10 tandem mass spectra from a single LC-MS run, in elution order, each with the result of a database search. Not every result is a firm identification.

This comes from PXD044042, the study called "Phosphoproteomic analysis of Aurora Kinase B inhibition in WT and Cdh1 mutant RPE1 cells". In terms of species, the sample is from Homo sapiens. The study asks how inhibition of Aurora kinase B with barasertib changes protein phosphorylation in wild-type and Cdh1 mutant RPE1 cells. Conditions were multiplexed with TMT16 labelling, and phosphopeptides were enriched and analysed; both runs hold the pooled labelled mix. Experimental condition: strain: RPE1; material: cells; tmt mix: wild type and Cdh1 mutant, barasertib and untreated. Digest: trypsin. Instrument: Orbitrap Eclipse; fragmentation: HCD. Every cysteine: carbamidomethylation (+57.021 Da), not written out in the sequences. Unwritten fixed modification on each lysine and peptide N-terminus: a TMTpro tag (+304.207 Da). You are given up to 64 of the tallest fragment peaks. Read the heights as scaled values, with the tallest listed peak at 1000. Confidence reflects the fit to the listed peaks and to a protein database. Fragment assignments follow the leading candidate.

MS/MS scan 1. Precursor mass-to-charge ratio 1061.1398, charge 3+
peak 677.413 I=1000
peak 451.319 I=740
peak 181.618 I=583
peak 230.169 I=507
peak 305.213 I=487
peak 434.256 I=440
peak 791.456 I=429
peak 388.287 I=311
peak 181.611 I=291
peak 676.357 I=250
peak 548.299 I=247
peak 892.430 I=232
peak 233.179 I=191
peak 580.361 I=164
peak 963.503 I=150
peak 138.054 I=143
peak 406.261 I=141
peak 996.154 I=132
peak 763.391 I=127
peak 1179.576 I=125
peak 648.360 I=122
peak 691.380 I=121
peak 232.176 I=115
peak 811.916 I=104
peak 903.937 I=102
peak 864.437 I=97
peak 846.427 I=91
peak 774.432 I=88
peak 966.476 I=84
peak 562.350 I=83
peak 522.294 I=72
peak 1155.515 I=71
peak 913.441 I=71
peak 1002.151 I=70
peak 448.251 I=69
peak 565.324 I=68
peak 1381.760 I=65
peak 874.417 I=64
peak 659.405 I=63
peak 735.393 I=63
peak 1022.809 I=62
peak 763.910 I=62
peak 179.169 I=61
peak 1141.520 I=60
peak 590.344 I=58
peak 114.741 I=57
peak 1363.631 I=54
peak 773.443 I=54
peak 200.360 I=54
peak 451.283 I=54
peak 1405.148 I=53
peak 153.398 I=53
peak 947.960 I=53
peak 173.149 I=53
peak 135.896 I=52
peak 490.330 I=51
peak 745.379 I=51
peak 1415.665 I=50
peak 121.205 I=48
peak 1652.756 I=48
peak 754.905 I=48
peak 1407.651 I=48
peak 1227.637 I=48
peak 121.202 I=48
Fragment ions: intact tag = 305.213, a1+ = 406.261, b1+ = 434.256, y1+ = 451.319, int(GK) = 490.330, b2+ = 548.299, y2-H2O+ = 562.350, y2+ = 580.361, a3+ = 648.360, y3-H2O+ = 659.405, b3+ = 676.357, y3+ = 677.413, b7++ = 691.380, a4+ = 735.393, b4-H2O+ = 745.379, b4+ = 763.391, y4-H2O+ = 773.443, y4-NH3+ = 774.432, y4+ = 791.456, b10-H3PO4++ = 811.916, a5+ = 864.437, b5-H2O+ = 874.417, b5+ = 892.430, y6+ = 963.503, y8+ = 1179.576, y10-H3PO4+ = 1363.631, b7+ = 1381.760
Match: ENQSEGKGS[+79.9663]DS[+79.9663]DSEGDNPEK
Estimated confidence: 95%
Close rivals: ENQSEGKGS[+79.9663]DSDS[+79.9663]EGDNPEK (confidence 5%)
Mass error: +0.7 ppm
Share of listed intensity explained: 58%
Bonds covered: 12 of 19
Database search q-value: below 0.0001
Protein's organism: Homo sapiens
Observed mass: 3180.398 Da

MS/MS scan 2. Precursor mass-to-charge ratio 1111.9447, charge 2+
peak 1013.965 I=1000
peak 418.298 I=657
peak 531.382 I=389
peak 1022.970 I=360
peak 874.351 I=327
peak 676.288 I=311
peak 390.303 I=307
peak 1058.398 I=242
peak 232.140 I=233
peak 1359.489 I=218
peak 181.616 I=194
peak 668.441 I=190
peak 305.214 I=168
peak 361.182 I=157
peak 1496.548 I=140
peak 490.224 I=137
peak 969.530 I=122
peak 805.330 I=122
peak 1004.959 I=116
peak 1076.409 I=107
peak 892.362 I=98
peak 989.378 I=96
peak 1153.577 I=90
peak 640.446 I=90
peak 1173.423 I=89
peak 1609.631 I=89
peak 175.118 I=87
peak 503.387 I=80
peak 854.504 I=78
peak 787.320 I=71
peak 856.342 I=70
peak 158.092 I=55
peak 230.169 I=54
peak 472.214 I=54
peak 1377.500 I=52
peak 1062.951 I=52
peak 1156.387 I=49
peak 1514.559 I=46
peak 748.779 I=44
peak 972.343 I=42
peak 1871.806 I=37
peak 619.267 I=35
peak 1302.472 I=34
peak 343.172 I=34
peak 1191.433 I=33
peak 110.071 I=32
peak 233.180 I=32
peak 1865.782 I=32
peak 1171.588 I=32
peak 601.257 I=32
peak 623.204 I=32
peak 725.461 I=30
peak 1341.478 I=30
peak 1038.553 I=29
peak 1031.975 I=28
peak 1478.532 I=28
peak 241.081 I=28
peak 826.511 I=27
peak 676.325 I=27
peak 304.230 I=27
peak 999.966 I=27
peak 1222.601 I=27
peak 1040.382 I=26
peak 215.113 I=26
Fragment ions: imm(H) = 110.071, y1-NH3+ = 158.092, y1+ = 175.118, y2-NH3+ = 215.113, y2+ = 232.140, intact tag = 305.214, y3-H2O+ = 343.172, y3+ = 361.182, a1+ = 390.303, b1+ = 418.298, y4-H2O+ = 472.214, y4+ = 490.224, a2+ = 503.387, b2+ = 531.382, y5-H2O+ = 601.257, y5+ = 619.267, a3+ = 640.446, b3+ = 668.441, y6+ = 676.288, b4+ = 725.461, y7-H2O+ = 787.320, y7+ = 805.330, a5+ = 826.511, b5+ = 854.504, y8-H3PO4+ = 874.351, b6+ = 969.530, y9-H3PO4+ = 989.378, b7-H3PO4+ = 1038.553, precursor-H3PO4++ = 1062.951, b8-H3PO4+ = 1153.577
Match: LIHGEDS[+79.9663]DS[+79.9663]EGEEEGR
Estimated confidence: 99%
Close rivals: none
Mass error: +0.5 ppm
Share of listed intensity explained: 54%
Bonds covered: 13 of 15
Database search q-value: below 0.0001
Protein's organism: Homo sapiens
Observed mass: 2221.875 Da

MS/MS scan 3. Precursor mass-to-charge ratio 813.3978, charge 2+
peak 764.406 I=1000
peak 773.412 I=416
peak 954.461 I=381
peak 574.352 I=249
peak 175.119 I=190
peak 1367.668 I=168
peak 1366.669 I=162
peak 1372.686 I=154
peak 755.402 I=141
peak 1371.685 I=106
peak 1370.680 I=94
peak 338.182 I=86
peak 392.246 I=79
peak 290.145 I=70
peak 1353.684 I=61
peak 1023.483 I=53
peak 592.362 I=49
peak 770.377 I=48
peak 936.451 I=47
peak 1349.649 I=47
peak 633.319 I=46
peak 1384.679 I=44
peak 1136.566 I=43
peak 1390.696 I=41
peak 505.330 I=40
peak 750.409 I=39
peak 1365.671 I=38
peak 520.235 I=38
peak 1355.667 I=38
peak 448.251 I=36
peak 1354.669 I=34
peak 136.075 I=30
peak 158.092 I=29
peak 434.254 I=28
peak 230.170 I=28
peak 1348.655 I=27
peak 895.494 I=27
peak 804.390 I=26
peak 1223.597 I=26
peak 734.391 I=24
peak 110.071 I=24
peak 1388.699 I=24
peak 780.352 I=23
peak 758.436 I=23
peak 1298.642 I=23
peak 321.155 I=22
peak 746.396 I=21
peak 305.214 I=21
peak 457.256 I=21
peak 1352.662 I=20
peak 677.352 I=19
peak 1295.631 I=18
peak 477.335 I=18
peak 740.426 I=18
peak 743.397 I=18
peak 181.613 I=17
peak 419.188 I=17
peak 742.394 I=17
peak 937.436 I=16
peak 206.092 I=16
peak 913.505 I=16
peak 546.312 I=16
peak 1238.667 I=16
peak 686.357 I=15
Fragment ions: imm(H) = 110.071, y1-NH3+ = 158.092, y1+ = 175.119, y2+ = 290.145, intact tag = 305.214, int(SHL) = 338.182, b1+ = 392.246, y3+ = 419.188, b6-H3PO4++ = 448.251, a2+ = 477.335, b2+ = 505.330, y4+ = 520.235, b3-H3PO4+ = 574.352, y5+ = 633.319, b10-H3PO4++ = 677.352, b5-H3PO4+ = 758.436, precursor-H3PO4++ = 764.406, y6+ = 770.377, precursor-H2O++ = 804.390, b6-H3PO4+ = 895.494, y8-H2O+ = 936.451, y8-NH3+ = 937.436, y8+ = 954.461, y9-H3PO4+ = 1023.483, y10-H3PO4+ = 1136.566, b9-H3PO4+ = 1238.667, b10-H3PO4+ = 1353.684
Match: SLS[+79.9663]PSHLTEDR
Estimated confidence: 98%
Close rivals: none
Mass error: +1.7 ppm
Share of listed intensity explained: 57%
Bonds covered: 9 of 10
Protein's organism: Homo sapiens
Observed mass: 1624.781 Da

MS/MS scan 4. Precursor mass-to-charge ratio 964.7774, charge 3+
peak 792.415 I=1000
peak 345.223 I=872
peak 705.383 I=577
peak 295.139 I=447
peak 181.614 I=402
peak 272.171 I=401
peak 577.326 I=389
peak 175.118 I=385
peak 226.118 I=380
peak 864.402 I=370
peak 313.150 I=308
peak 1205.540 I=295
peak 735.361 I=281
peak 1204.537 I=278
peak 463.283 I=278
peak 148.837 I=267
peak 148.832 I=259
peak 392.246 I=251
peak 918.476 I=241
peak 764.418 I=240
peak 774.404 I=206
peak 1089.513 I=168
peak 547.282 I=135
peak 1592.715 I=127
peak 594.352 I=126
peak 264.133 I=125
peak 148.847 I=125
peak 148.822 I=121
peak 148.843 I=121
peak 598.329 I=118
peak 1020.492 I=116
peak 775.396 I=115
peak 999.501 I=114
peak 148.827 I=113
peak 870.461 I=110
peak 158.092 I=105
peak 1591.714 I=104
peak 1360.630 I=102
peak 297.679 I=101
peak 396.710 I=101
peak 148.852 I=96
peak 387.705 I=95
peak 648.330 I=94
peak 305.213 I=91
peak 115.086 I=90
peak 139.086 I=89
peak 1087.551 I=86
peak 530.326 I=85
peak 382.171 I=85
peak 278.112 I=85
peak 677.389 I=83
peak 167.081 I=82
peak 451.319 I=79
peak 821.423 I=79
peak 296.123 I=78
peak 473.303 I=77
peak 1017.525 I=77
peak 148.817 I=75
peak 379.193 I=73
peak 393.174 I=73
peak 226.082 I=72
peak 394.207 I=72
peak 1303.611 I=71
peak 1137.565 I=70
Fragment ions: y1-NH3+ = 158.092, y1+ = 175.118, int(PQ) = 226.118, int(QSP-H2O) = 295.139, intact tag = 305.213, int(QSP) = 313.150, y3+ = 345.223, b1+ = 392.246, b2+ = 463.283, y5+ = 547.282, b3+ = 577.326, y6+ = 648.330, a4+ = 677.389, b4+ = 705.383, y7+ = 735.361, a5+ = 764.418, b5-H2O+ = 774.404, b5+ = 792.415, y8+ = 864.402, b7+ = 1017.525, y10+ = 1020.492, y11-H3PO4+ = 1089.513, y12-H3PO4+ = 1204.537, y12-H3PO4+ M+1 = 1205.540, y13-H3PO4+ = 1303.611, y14-H3PO4+ = 1360.630, y17-H3PO4+ = 1591.714, y17-H3PO4+ M+1 = 1592.715
Match: SANQSPQSVGSSGVDS[+79.9663]GVESTSDGLR
Estimated confidence: 99%
Close rivals: none
Mass error: -0.1 ppm
Share of listed intensity explained: 63%
Bonds covered: 13 of 25
Protein's organism: Homo sapiens
Observed mass: 2891.310 Da

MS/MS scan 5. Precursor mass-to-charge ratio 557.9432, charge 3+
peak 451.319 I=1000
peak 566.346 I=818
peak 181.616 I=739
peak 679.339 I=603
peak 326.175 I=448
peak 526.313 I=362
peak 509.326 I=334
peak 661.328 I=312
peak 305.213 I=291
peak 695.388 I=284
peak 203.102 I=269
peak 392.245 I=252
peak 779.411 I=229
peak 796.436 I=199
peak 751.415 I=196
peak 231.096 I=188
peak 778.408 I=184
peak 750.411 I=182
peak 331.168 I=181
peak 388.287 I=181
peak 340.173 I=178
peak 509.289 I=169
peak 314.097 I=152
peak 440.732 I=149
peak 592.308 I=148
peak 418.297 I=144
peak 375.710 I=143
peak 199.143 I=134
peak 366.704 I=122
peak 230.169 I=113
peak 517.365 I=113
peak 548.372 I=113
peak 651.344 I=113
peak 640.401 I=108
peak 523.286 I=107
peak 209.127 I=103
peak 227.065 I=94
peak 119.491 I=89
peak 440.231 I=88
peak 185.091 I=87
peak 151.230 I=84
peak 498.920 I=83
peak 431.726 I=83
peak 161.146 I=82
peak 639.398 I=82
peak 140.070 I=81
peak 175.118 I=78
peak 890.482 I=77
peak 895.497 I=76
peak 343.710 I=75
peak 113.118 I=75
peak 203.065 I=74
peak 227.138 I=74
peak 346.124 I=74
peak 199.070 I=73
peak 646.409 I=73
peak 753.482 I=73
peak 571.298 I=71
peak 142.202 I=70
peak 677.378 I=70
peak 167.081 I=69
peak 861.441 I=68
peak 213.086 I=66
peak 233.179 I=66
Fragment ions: intact tag = 305.213, int(TED) = 346.124, b1+ = 392.245, y1+ = 451.319, b2+ = 523.286, y2+ = 566.346, b3-H3PO4+ = 592.308, y3-H2O+ = 677.378, b4-H3PO4+ = 679.339, y3+ = 695.388, b5-H3PO4+ = 778.408, y4-NH3+ = 779.411, y4+ = 796.436, y5+ = 895.497
Match: SMS[+79.9663]SVTEDK
Estimated confidence: 80%
Close rivals: SMSS[+79.9663]VTEDK (confidence 20%)
Protein's organism: Homo sapiens
Observed mass: 1670.808 Da

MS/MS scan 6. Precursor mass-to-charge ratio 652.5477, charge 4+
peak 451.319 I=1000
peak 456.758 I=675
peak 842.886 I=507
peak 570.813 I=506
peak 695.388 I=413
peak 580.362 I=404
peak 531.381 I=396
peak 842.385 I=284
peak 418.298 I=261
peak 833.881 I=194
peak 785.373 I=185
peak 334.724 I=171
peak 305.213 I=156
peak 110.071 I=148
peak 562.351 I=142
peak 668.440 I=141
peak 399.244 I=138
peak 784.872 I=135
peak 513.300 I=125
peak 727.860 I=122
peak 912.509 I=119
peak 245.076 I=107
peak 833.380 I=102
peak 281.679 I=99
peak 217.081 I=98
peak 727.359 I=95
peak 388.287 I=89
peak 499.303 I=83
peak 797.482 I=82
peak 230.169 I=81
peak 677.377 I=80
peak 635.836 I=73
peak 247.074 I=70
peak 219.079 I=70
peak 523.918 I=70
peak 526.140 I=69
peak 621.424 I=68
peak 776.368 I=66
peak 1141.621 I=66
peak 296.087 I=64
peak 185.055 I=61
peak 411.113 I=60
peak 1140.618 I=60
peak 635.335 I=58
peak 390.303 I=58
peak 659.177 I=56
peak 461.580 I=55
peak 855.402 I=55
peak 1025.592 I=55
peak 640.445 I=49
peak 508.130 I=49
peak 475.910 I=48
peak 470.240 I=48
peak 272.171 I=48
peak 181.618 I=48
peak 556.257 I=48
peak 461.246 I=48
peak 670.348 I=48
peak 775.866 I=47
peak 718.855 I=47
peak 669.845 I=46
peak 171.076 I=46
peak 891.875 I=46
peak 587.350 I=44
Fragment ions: imm(H) = 110.071, int(ED-CO) = 217.081, int(DM-CO) = 219.079, int(ED) = 245.076, int(DM) = 247.074, y2-H2O++ = 281.679, intact tag = 305.213, b3++ = 334.724, a1+ = 390.303, b4++ = 399.244, b1+ = 418.298, y1+ = 451.319, b5++ = 456.758, b6++ = 513.300, b2+ = 531.381, y2-H2O+ = 562.351, b7++ = 570.813, y2+ = 580.362, b8++ = 635.335, b8++ M+1 = 635.836, a3+ = 640.445, b3+ = 668.440, b9-H3PO4++ = 669.845, b9-H3PO4++ M+1 = 670.348, y3-H2O+ = 677.377, y3+ = 695.388, b10-H3PO4++ = 727.359, b10-H3PO4++ M+1 = 727.860, b11-H3PO4++ = 784.872, b11-H3PO4++ M+1 = 785.373, b4+ = 797.482, b12-H3PO4++ = 842.385, b12-H3PO4++ M+1 = 842.886, b5+ = 912.509, b6+ = 1025.592, b7+ = 1140.618, b7+ M+1 = 1141.621
Match: LLHEDLDES[+79.9663]DDDMDEK
Estimated confidence: 99%
Close rivals: none
Mass error: +1.0 ppm
Share of listed intensity explained: 81%
Bonds covered: 11 of 15
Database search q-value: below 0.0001
Protein's organism: Homo sapiens
Observed mass: 2606.162 Da

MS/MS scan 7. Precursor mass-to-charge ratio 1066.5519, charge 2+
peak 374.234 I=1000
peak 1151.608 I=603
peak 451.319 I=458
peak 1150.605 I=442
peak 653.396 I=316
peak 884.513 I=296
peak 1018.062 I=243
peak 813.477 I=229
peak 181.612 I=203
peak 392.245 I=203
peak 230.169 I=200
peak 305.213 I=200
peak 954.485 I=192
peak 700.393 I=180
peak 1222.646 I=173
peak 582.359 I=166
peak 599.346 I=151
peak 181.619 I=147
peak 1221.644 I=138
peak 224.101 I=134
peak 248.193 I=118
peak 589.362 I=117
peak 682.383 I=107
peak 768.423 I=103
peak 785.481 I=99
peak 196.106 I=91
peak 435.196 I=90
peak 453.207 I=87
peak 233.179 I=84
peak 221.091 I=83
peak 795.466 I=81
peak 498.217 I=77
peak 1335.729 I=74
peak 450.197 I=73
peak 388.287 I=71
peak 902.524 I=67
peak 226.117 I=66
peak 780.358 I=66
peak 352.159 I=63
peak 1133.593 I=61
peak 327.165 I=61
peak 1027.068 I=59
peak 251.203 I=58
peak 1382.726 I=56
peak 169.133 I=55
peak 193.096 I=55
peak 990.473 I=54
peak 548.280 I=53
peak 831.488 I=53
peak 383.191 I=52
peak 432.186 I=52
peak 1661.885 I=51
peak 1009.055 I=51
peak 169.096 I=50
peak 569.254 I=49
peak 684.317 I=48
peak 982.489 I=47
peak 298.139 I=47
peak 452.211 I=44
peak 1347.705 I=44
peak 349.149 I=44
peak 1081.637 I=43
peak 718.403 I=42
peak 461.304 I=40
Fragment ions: intact tag = 305.213, int(PQT) = 327.165, int(PVGE) = 383.191, y1+ = 451.319, int(PVGED) = 498.217, int(PVGEDA) = 569.254, y2+ = 582.359, b3-H3PO4+ = 599.346, y3+ = 653.396, b4-H3PO4+ = 700.393, y4+ = 768.423, b4-H2O+ = 780.358, b5-H3PO4+ = 813.477, b6-H3PO4+ = 884.513, y6+ = 954.485, b6+ = 982.489, y8+ = 1150.605, y8+ M+1 = 1151.608, y9+ = 1221.644, y9+ M+1 = 1222.646
Match: S[+79.9663]PQTLAPVGEDAMK
Estimated confidence: 98%
Close rivals: none
Mass error: +0.5 ppm
Share of listed intensity explained: 47%
Bonds covered: 7 of 13
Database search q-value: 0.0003
Protein's organism: Homo sapiens
Observed mass: 2131.089 Da

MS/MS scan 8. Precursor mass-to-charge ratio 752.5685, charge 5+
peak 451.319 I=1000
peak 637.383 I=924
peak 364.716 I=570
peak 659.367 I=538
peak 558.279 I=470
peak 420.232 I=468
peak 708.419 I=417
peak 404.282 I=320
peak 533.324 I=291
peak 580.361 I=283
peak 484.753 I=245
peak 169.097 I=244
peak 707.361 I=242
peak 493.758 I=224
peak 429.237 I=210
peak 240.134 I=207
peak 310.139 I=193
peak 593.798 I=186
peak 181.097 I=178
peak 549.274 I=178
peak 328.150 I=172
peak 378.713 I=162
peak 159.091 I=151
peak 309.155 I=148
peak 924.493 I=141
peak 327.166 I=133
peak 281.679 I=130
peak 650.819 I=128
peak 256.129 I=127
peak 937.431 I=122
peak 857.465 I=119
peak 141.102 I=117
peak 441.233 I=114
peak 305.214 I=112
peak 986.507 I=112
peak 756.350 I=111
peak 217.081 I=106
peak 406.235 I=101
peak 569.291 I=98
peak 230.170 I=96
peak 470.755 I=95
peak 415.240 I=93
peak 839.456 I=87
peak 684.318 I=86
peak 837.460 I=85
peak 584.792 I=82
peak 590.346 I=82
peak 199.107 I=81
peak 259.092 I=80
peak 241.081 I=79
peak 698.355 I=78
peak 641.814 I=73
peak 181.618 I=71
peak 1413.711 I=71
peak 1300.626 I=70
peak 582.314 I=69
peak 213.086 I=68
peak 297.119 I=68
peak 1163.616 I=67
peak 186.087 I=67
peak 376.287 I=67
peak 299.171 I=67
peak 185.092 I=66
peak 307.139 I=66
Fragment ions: int(PA-CO) = 141.102, int(PA) = 169.097, int(PT-H2O) = 181.097, int(SP) = 185.092, int(AN) = 186.087, int(PT) = 199.107, int(SE) = 217.081, int(PAA) = 240.134, int(EE-H2O) = 241.081, int(SPA) = 256.129, int(EE) = 259.092, y2-H2O++ = 281.679, int(ANL) = 299.171, intact tag = 305.214, int(PTE-H2O) = 310.139, int(SPAA) = 327.166, int(PTE) = 328.150, a1+ = 376.287, b1+ = 404.282, int(LPTE) = 441.233, y1+ = 451.319, b2+ = 533.324, int(PTELQ) = 569.291, y2+ = 580.361, y9++ = 582.314, b3+ = 590.346, y3+ = 637.383, b4-H3PO4+ = 659.367, int(PTELQD) = 684.318, y4+ = 708.419, y5+ = 837.460, b6-H3PO4+ = 857.465, y6+ = 924.493, b6-H2O+ = 937.431, b7-H3PO4+ = 986.507, y9+ = 1163.616, b10-H3PO4+ = 1300.626, b11-H3PO4+ = 1413.711
Match: VEGS[+79.9663]PTEEANLPTELQDNSLSPAASEAGEK
Estimated confidence: 99%
Close rivals: none
Mass error: -0.2 ppm
Share of listed intensity explained: 62%
Bonds covered: 10 of 29
Protein's organism: Homo sapiens
Observed mass: 3757.806 Da

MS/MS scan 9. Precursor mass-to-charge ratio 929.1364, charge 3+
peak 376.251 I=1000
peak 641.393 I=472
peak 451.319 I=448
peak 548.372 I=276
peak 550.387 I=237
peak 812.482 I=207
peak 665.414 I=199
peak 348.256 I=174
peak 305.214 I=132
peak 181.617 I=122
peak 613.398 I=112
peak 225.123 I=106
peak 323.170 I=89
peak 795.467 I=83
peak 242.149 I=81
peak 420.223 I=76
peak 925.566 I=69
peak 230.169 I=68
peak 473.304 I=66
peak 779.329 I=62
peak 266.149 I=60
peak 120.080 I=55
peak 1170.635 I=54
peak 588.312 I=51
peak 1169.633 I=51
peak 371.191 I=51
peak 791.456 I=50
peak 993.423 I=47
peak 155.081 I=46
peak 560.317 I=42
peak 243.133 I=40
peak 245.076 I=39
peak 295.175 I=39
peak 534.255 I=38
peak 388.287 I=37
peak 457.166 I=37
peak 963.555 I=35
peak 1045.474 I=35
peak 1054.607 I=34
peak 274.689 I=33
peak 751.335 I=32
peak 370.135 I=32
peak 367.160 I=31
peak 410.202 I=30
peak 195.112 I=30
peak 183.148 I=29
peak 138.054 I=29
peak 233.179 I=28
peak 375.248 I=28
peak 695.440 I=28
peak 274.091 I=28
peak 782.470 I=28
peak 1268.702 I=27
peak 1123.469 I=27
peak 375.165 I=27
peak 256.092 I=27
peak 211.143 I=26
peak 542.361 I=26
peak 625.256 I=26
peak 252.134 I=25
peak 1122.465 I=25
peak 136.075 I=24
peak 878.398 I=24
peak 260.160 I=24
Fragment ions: imm(F) = 120.080, int(PG) = 155.081, int(PP) = 195.112, int(EL-H2O) = 225.123, int(EL) = 243.133, int(DE) = 245.076, int(PGP) = 252.134, int(PPA) = 266.149, intact tag = 305.214, int(PAPG) = 323.170, a1+ = 348.256, b1+ = 376.251, int(PPAPG) = 420.223, y1+ = 451.319, b2+ = 473.304, a3+ = 542.361, y2+ = 550.387, a4+ = 613.398, b4+ = 641.393, y3+ = 665.414, b6+ = 795.467, y4+ = 812.482, y5+ = 925.566, b8+ = 963.555, y6+ = 1054.607, y7+ = 1169.633, y7+ M+1 = 1170.635, y8+ = 1268.702
Match: APPAPGPAS[+79.9663]GGSGEVDELFDVK
Estimated confidence: 60%
Close rivals: APPAPGPASGGS[+79.9663]GEVDELFDVK (confidence 35%)
Protein's organism: Homo sapiens
Observed mass: 2784.387 Da

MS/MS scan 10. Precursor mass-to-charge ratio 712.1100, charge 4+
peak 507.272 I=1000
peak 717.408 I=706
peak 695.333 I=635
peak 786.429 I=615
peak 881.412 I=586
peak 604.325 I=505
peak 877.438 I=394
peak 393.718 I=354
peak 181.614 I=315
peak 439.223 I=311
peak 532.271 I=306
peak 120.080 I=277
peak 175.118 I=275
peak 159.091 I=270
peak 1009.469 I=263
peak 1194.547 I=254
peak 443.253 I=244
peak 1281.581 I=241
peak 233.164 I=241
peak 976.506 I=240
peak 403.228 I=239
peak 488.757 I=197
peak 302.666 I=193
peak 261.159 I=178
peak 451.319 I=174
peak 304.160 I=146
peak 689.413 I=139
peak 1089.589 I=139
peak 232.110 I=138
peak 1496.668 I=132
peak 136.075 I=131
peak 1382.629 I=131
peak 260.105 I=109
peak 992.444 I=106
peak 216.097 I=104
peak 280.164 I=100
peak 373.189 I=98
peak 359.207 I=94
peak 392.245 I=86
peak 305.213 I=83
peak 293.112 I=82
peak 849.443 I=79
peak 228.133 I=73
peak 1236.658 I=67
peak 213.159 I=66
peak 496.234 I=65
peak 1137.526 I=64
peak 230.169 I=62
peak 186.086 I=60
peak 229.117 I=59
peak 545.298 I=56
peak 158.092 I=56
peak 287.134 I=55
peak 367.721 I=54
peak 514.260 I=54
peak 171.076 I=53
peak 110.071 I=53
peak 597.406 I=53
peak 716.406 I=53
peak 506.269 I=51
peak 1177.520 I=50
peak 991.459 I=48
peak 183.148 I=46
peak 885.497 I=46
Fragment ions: imm(F) = 120.080, imm(Y) = 136.075, y1-NH3+ = 158.092, imm(W) = 159.091, y1+ = 175.118, int(GQ) = 186.086, int(VL) = 213.159, int(NT) = 216.097, int(LN) = 228.133, int(EV) = 229.117, int(CV-CO) = 232.110, int(LF-CO) = 233.164, int(CV) = 260.105, int(LF) = 261.159, y2-NH3+ = 287.134, int(YE) = 293.112, y2+ = 304.160, intact tag = 305.213, int(LCV) = 373.189, b1+ = 392.245, y3+ = 403.228, y7-H2O++ = 496.234, b2+ = 507.272, y4-H2O+ = 514.260, y4+ = 532.271, b3+ = 604.325, a4+ = 689.413, y5+ = 695.333, b4+ = 717.408, a5+ = 849.443, b5+ = 877.438, y6+ = 881.412, b6+ = 976.506, y7-H2O+ = 991.459, y7-NH3+ = 992.444, y7+ = 1009.469, b7+ = 1089.589, y8+ = 1137.526, y9-NH3+ = 1177.520, y9+ = 1194.547, b8+ = 1236.658, y10+ = 1281.581, y11+ = 1382.629, y12+ = 1496.668
Match: SDPLCVLFLNTSGQQWYEVER
Estimated confidence: 99%
Close rivals: none
Mass error: +1.1 ppm
Share of listed intensity explained: 74%
Bonds covered: 20 of 20
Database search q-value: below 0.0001
Protein's organism: Homo sapiens
Observed mass: 2844.411 Da